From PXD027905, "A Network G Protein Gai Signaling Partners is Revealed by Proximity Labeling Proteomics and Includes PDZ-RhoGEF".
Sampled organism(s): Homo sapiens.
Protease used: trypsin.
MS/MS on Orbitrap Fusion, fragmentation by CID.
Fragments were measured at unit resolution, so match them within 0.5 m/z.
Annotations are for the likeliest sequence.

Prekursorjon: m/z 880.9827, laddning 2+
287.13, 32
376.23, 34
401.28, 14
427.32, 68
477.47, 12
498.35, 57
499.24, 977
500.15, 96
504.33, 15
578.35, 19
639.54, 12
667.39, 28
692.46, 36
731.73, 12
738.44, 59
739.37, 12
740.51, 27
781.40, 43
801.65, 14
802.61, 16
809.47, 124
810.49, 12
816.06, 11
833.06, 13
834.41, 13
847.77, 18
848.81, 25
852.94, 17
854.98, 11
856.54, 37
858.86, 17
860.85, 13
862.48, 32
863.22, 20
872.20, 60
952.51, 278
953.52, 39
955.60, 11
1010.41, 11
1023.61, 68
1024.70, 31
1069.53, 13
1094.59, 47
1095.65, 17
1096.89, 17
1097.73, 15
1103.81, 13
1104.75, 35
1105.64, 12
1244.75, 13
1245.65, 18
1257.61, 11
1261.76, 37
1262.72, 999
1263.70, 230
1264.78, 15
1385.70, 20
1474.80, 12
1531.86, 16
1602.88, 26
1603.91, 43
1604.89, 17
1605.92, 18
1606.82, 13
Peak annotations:
mz,ion
376.23,y1 +K[TMT6plex]
504.33,y2 +Q
692.46,y4 +ST
952.51,y6 +PY
1023.61,y7 +A
1094.59,y8 +A
1262.72,y10 +PA
287.13,b1 +[TMT6plex]-G
499.24,b3 +PD
667.39,b5 +PA
738.44,b6 +A
809.47,b7 +A
1069.53,b9 +PY
1257.61,b11 +ST
1385.70,b12 +Q
781.40,a7
872.20,prec-H2O^2+
500.15,b3 13C
739.37,b6 13C
810.49,b7 13C
953.52,y6 13C
1024.70,y7 13C
1095.65,y8 13C
1263.70,y10 13C
Candidate peptides:
1. [TMT6plex]-GPDPAAAPYSTQK[TMT6plex] (confidence 0.99)
Theoretical neutral mass: 1759.9510 Da
Precursor mass error: -0.1 ppm
Source protein: Protein ITPRID2 (ITPRID2, P28290)
Position in protein: 935-947
Taxon: Homo sapiens
Neutral mass: 1759.951 Da
Order not fixed by the main ion series: P2-D3, P4-A5, P8-Y9, S10-T11